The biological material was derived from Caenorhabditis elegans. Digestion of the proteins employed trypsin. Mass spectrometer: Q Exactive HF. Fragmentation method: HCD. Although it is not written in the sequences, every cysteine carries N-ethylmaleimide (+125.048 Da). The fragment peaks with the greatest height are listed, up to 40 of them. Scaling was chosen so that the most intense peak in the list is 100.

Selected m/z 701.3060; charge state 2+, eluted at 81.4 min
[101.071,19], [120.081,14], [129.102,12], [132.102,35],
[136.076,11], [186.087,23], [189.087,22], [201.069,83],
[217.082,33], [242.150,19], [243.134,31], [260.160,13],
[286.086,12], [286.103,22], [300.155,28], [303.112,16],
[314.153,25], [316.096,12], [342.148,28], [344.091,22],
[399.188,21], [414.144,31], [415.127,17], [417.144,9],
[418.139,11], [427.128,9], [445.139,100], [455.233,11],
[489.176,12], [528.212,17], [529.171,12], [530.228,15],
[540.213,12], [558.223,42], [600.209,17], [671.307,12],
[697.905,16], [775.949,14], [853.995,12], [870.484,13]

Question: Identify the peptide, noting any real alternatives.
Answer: SECLIADCGQL
P(correct): 99%
Other contenders: -

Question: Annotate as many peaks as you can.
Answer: {"b3": 445.14, "b4": 558.22, "y1": 132.10, "b2": 217.08, "internal CGQ": 414.14, "y2-NH3": 243.13, "internal CL": 342.15, "y3-NH3": 300.16, "internal CL-CO": 314.15, "internal GQ": 186.09, "internal DC": 344.09, "a2": 189.09, "imm Q": 101.07, "y2-H2O": 242.15, "y4-NH3": 528.21, "internal ADC": 415.13, "a4": 530.23, "y2": 260.16, "internal CG": 286.09, "b5": 671.31, "internal DCGQ": 529.17, "internal DC-CO": 316.10, "b4-H2O": 540.21, "internal CLI": 455.23, "a3": 417.14, "b3-H2O": 427.13}

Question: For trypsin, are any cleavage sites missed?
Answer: Missed sites: 0.

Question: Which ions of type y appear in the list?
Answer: y1 and y2.